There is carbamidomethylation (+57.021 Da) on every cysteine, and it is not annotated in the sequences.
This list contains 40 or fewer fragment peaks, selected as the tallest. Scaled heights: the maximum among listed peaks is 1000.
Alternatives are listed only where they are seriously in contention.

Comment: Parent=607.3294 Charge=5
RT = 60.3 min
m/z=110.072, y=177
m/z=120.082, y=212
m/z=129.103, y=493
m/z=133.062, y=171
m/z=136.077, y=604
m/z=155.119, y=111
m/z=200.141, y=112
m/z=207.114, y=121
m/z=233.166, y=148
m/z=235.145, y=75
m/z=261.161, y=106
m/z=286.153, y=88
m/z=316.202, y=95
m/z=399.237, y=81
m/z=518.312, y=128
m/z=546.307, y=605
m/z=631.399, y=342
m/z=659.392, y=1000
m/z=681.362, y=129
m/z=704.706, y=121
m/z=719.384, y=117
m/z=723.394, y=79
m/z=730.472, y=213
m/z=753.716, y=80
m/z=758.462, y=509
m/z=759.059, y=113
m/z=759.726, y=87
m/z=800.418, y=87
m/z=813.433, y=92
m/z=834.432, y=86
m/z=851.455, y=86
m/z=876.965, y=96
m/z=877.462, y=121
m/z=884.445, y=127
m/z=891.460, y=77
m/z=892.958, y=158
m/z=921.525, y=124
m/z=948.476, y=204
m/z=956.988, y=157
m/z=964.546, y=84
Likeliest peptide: ERLFLVYAKQWWREYLQIRPSHN [secure]
Chemical formula: C143H210N40O34 | Calculated mass: 3031.5933 Da | Precursor error: +5.7 ppm | Protein: Centrosomal protein of 76 kDa (CEP76, Q8TAP6) | Organism: Homo sapiens | Measured neutral mass: 3031.611 Da
Fragment annotation:
  133.062 y1
  723.394 y6
  851.455 y7
  964.546 y8
  892.958 y13^2+
  956.988 y14^2+
  704.706 y16^3+
  759.059 y17^3+
  286.153 b2
  399.237 b3
  546.307 b4
  659.392 b5
  758.462 b6
  921.525 b7
  834.432 y7-17
  884.445 y13-17^2+
  948.476 y14-17^2+
  518.312 a4
  631.399 a5
  200.141 int(AK)
  233.166 int(LF-28)
  261.161 int(LF)
  110.072 imm H
  120.082 imm F
  136.077 imm Y

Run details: The sample was taken from Homo sapiens. Acquired with HCD fragmentation.